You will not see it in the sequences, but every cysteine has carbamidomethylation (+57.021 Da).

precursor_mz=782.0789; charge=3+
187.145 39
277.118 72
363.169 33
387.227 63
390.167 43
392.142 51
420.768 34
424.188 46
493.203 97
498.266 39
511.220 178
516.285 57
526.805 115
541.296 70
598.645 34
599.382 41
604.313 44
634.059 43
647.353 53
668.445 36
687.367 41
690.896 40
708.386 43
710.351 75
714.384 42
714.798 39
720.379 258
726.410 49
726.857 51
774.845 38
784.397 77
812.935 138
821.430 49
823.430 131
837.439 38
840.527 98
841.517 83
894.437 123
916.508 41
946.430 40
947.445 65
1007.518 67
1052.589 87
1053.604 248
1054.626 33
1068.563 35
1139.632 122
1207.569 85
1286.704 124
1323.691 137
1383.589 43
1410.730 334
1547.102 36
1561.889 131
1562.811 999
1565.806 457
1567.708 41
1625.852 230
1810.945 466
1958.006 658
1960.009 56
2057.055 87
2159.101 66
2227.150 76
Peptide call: VSTVFWK(+86.04)SGNALFHASTLHR (0.40); alternatively none of these (0.60)
Precursor neutral mass: 2343.215 Da
Marked peaks: 387.227 (b4); 516.285 (b5-H2O); 541.296 (y9++); 647.353 (int. VFWK(+86.04)); 720.379 (b6); 812.935 (y14++); 821.430 (y7); 916.508 (b7-H2O); 1323.691 (y12); 1410.730 (y13); 1810.945 (y15); 1958.006 (y16); 2057.055 (y17); 2227.150 (y19-H2O)

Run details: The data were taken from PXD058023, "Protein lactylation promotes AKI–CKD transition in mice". The specimen is from Mus musculus. The sample: material: kidney. The protease here was trypsin. Instrument for these spectra: timsTOF Pro. Multiply charged fragments may be listed at their singly charged m/z, since the data were charge-deconvoluted.